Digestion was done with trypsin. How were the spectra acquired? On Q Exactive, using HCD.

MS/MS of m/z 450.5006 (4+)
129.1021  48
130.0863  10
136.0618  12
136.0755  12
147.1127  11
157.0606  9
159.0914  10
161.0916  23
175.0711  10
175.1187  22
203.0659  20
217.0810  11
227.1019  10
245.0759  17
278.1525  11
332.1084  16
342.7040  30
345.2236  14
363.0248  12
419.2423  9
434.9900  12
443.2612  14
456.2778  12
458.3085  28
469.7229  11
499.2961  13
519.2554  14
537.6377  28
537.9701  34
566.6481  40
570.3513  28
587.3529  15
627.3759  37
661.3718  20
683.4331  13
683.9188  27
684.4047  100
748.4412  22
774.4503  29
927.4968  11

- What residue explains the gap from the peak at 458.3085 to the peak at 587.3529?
  For a gap of 129.0444, the match is glutamate (E), with residue mass 129.0426.

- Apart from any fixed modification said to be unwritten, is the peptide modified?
  No, none to report.

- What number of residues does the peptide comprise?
  15 amino acid residues.

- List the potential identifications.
    TSDEIWRVKPELAVR [confident]

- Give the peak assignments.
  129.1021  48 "unassigned"
130.0863  10 "unassigned"
136.0618  12 "unassigned"
136.0755  12 "unassigned"
147.1127  11 "unassigned"
157.0606  9 "unassigned"
159.0914  10 "immonium W"
161.0916  23 "a2"
175.0711  10 "int SD-CO"
175.1187  22 "y1"
203.0659  20 "int SD"
217.0810  11 "int DE-CO"
227.1019  10 "int PE"
245.0759  17 "int DE"
278.1525  11 "unassigned"
332.1084  16 "int SDE"
342.7040  30 "y6^2+"
345.2236  14 "y3"
363.0248  12 "unassigned"
419.2423  9 "unassigned"
434.9900  12 "unassigned"
443.2612  14 "unassigned"
456.2778  12 "y11^3+"
458.3085  28 "y4"
469.7229  11 "unassigned"
499.2961  13 "y12^3+"
519.2554  14 "unassigned"
537.6377  28 "y13^3+"
537.9701  34 "y13^3+ isotope"
566.6481  40 "y14^3+"
570.3513  28 "int WRVK"
587.3529  15 "y5"
627.3759  37 "y10^2+"
661.3718  20 "unassigned"
683.4331  13 "unassigned"
683.9188  27 "y11^2+"
684.4047  100 "y6"
748.4412  22 "y12^2+"
774.4503  29 "unassigned"
927.4968  11 "unassigned"

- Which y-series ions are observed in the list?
  y1, y3, y4, y5, y6, y10, y11, y12, y13 and y14.

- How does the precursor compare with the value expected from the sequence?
  Error in ppm: -0.2 (calculated m/z 450.5007).

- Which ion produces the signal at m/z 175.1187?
  Assignment for m/z 175.1187: y1, i.e. the last residue (R), charge 1+.

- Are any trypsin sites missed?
  1: after R7.